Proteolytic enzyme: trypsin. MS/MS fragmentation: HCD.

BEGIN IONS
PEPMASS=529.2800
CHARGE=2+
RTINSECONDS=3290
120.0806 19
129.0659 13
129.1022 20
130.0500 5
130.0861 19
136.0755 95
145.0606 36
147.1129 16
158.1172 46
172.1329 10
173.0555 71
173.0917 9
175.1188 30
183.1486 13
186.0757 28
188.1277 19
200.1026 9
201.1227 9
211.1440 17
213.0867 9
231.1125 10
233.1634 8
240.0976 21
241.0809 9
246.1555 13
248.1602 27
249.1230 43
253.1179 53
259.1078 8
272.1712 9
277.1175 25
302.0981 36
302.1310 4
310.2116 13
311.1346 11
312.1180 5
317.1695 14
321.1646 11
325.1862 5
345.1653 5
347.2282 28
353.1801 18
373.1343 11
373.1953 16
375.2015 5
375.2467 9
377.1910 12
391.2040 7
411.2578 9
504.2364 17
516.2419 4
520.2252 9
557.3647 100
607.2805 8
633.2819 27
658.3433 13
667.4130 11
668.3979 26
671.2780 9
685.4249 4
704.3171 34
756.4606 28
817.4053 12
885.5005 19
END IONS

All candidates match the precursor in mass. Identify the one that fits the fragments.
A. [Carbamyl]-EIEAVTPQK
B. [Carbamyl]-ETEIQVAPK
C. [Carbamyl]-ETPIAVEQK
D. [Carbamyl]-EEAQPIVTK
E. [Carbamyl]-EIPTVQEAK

The answer is D, [Carbamyl]-EEAQPIVTK.

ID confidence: secure, 99%
What each peak is:
y1-H2O: 129.1022
y1-NH3: 130.0861
a1: 145.0606
y1: 147.1129
b1: 173.0555
y2: 248.1602
b2: 302.0981
internal PIV: 310.2116
y3: 347.2282
b3: 373.1343
internal PIVT: 411.2578
y5: 557.3647
y6-H2O: 667.4130
y6-NH3: 668.3979
y6: 685.4249
y7: 756.4606
y8: 885.5005